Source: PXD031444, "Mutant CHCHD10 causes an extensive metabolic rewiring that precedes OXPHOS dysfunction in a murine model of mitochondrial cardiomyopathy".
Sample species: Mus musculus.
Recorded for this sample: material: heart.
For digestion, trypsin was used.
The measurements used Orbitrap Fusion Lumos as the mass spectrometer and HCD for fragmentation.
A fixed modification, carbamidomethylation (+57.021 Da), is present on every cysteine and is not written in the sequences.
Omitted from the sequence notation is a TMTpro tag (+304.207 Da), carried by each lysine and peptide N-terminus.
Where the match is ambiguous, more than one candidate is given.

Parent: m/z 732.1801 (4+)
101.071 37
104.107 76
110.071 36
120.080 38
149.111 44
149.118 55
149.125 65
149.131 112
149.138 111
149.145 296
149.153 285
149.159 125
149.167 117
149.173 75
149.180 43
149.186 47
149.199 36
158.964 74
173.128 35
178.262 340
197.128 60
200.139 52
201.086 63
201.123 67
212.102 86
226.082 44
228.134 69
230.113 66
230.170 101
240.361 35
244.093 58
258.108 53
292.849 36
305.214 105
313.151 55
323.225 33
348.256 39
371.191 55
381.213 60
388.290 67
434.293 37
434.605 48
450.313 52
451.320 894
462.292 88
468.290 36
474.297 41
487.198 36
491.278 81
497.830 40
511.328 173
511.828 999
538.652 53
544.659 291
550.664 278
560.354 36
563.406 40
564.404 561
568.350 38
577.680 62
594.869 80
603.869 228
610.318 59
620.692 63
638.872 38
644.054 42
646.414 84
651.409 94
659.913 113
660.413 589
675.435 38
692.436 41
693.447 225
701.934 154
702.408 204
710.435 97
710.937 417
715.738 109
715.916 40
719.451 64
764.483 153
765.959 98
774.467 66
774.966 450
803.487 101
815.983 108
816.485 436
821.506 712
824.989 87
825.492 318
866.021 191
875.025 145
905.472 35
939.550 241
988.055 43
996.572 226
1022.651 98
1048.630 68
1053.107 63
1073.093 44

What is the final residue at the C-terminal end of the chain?
K = lysine.

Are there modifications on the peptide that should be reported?
No.

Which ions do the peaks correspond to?
451.320 -> y1 +K; 564.404 -> y2 +L; 693.447 -> y3 +E; 764.483 -> y4 +A; 821.506 -> y5 +G; 1048.630 -> y7 +NI; 638.872 -> y9^2 +VE; 491.278 -> b2 +AD; 462.292 -> b3^2 +K; 1022.651 -> b4 +V; 511.828 -> b4^2; 560.354 -> b5^2 +P; 603.869 -> b6^2 +S; 660.413 -> b7^2 +L; 710.937 -> b8^2 +T; 774.966 -> b9^2 +Q; 825.492 -> b10^2 +T; 875.025 -> b11^2 +V; 939.550 -> b12^2 +E; 996.572 -> b13^2 +N; 1053.107 -> b14^2 +I; 434.293 -> y1-NH3; 675.435 -> y3-H2O; 803.487 -> y5-H2O; 594.869 -> b6-H2O^2; 651.409 -> b7-H2O^2; 701.934 -> b8-H2O^2; 765.959 -> b9-H2O^2; 816.485 -> b10-H2O^2; 866.021 -> b11-H2O^2; 988.055 -> b13-NH3^2; 348.256 -> a1; 173.128 -> int(SL-CO); 197.128 -> int(VP); 200.139 -> int(NI-CO); 201.086 -> int(AE); 201.123 -> int(SL); 212.102 -> int(TQ-H2O); 226.082 -> int(EN-H2O); 228.134 -> int(NI); 230.113 -> int(TQ); 244.093 -> int(EN); 258.108 -> int(GAE); 371.191 -> int(IGAE); 101.071 -> immonium Q; 305.214 -> whole tag

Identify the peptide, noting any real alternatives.
ADKVPSLTQTVENIGAELK
ID confidence: 0.99
Close rivals: -